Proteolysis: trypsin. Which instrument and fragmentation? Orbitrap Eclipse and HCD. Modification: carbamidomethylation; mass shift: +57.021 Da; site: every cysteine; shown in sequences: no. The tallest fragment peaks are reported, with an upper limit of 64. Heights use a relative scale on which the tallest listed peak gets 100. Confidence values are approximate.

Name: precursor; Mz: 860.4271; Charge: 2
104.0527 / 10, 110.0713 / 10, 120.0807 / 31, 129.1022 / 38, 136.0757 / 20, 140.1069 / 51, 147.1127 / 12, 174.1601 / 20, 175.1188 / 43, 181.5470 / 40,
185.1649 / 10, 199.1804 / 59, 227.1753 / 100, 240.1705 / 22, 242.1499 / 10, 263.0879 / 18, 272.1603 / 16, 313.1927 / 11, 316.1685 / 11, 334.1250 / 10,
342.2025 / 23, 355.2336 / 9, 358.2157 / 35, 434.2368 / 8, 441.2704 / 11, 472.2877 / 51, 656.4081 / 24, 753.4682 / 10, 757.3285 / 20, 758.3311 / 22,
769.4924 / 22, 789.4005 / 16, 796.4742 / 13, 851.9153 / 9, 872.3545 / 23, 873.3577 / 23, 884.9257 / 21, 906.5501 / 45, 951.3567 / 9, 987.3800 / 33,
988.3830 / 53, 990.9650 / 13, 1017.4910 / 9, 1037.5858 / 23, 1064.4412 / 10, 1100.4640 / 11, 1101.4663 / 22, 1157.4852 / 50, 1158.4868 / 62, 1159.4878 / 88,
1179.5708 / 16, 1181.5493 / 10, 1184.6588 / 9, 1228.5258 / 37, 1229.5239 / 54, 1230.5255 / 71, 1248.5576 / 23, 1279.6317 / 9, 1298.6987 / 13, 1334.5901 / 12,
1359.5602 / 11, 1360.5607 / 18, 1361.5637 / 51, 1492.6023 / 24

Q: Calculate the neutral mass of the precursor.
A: 1718.840 Da [(m/z − 1.00728) × 2].

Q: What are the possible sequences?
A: GGFCNFMHLK(prop)PISR - 90%

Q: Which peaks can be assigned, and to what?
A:
104.0527 Imm-M
110.0713 Imm-H
120.0807 Imm-F
175.1188 y(1)
472.2877 y(4)
656.4081 y(5)
769.4924 y(6)
851.9153 precursor-NH3^2+
906.5501 y(7)
951.3567 b(8)
1037.5858 y(8)
1064.4412 b(9)
1184.6588 y(9)
1248.5576 b(10)
1298.6987 y(10)

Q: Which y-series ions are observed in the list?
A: y1, y4, y5, y6, y7, y8, y9 and y10.

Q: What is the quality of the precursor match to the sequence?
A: The calculated m/z equals 860.4265; accordingly, the error equals +0.7 ppm.

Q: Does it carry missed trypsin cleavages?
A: No missed cleavages.